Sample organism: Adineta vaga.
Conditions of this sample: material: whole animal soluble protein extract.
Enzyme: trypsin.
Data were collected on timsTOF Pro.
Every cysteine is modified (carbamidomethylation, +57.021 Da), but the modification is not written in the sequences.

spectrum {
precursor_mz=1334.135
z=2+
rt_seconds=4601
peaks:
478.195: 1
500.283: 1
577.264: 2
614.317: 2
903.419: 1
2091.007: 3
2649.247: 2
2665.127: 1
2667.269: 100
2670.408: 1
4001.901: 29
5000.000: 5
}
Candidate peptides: {"YQADVPTQLLYTDGMVEENPEVR": "tentative, 60%"}
Precursor neutral mass: 2666.255 Da
Matched peaks: 500.283 (y4) | 614.317 (y5) | 2091.007 (y18) | 478.195 (b4) | 577.264 (b5) | 903.419 (b8) | 2667.269 (precursor)